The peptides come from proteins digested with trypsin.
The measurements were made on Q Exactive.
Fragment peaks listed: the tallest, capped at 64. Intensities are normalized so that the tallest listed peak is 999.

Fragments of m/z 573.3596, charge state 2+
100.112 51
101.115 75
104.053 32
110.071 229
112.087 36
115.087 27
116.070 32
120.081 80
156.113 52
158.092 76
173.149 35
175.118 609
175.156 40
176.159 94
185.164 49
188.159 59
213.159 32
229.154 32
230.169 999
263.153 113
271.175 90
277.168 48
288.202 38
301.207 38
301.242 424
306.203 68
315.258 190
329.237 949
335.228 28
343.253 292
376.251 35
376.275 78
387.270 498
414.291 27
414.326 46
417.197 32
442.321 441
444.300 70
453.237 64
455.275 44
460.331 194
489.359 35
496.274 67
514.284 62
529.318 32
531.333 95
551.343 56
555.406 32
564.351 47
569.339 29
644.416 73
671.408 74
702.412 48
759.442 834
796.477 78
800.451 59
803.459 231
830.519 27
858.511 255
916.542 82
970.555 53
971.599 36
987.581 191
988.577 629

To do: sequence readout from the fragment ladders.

The precursor has m/z 573.3596 and charge 2+, which gives a neutral mass of 1144.705 Da.

For the y series, read from the C-terminus and start from water plus a proton (19.018):
y1 175.118: +156.100 = R
y2 288.202: +113.084 = L/I
y3 387.270: +99.068 = V
y 702.412: +315.142 = a gap that this step does not resolve
y 803.459: +101.047 = T
Last y -> MH+ (whole peptide): 342.25 = L/I with the terminal +229.16

b ladder, starting at 1.007 for a proton, read from the N-terminus:
b1 343.253: +342.246 = L/I with the terminal +229.16
b2 444.300: +101.047 = T
b3 531.333: +87.033 = S
b4 644.416: +113.083 = L/I
b5 759.442: +115.026 = D
b6 858.511: +99.069 = V
b7 971.599: +113.088 = L/I
From the final b ion to the whole peptide (MH+ minus water): 156.10 = R

Sequence matched: [TMT6plex]-ITSLDVIR (theoretical mass 1144.702 Da). These steps cannot tell L from I.

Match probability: 99%
Fragment matches:
230.169,intact tag
759.442,b5
175.118,y1
387.270,y3
343.253,b1
858.511,b6
803.459,y7
315.258,a1
531.333,b3
271.175,y2-NH3
158.092,y1-NH3
644.416,b4
444.300,b2
702.412,y6
564.351,prec-H2O++
288.202,y2
112.087,imm(R-NH3)
971.599,b7
417.197,TSLD internal
830.519,a6